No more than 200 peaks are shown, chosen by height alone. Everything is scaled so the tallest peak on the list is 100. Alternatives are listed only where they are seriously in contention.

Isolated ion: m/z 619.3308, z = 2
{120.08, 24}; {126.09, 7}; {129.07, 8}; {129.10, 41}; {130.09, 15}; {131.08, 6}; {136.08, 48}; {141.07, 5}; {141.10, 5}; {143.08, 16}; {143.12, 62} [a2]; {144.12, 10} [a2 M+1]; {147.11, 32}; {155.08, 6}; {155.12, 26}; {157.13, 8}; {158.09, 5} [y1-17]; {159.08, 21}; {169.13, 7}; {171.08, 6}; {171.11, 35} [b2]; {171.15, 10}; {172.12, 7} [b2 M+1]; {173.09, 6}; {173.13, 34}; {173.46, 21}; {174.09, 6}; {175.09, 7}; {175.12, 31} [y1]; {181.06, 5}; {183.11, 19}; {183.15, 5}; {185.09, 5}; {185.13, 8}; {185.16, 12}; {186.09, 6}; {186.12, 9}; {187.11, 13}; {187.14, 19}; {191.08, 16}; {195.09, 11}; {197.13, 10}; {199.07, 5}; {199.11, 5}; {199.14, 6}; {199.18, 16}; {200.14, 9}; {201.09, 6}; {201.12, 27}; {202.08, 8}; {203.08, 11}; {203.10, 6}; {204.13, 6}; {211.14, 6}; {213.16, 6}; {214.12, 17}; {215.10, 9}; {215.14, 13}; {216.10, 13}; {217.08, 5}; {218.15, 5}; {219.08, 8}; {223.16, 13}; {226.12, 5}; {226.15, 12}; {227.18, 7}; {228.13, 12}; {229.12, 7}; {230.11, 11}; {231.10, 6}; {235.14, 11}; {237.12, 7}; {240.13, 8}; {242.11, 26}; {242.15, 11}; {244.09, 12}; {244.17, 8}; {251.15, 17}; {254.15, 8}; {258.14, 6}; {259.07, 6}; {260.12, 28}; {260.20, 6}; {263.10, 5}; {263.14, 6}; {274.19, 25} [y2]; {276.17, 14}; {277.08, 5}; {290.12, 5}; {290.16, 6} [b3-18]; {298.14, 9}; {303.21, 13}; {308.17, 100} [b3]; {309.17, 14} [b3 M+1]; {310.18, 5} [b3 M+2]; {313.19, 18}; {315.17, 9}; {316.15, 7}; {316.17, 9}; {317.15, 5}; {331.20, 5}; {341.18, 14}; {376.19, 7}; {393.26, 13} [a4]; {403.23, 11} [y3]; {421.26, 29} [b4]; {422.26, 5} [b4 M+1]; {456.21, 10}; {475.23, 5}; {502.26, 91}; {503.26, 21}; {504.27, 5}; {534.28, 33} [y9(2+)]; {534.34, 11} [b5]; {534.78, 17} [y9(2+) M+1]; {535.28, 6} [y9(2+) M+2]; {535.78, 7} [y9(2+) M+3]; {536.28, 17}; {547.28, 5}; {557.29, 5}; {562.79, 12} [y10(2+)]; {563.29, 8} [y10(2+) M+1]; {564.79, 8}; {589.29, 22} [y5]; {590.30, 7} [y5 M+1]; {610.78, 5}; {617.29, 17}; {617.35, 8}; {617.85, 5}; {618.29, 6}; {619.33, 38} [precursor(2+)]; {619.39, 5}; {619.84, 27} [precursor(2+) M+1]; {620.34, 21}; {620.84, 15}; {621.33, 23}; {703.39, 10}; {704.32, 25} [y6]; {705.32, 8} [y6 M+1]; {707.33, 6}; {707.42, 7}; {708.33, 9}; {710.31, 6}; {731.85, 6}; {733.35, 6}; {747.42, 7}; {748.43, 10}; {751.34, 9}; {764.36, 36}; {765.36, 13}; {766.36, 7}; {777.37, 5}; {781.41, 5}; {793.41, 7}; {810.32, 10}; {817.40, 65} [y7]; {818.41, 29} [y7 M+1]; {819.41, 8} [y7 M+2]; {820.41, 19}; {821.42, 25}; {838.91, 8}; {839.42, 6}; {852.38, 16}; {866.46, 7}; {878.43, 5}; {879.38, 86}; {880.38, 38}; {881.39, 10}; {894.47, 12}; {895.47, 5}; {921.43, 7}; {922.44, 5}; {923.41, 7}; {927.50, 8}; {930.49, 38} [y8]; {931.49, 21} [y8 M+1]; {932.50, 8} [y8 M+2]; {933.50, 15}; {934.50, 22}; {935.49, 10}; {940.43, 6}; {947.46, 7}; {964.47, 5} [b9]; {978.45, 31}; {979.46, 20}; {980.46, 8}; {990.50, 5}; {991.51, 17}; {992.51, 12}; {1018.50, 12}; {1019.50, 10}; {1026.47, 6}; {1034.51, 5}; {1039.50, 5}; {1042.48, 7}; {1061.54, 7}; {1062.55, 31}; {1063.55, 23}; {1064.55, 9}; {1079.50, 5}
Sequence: LGHILDADEVR
Confidence in the match: confident, 99%
Monoisotopic mass: 1236.6463 Da
Error: +0.6 ppm
Intensity explained: 27%
Bonds covered: 9 of 10
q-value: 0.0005

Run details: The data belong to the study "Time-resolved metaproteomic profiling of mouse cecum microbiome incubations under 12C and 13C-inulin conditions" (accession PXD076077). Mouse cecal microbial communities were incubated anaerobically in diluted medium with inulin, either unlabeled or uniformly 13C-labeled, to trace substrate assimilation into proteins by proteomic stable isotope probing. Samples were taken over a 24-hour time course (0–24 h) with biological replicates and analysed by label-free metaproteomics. The peptides come from proteins digested with trypsin. Instrument: Orbitrap Fusion (fragmentation by HCD).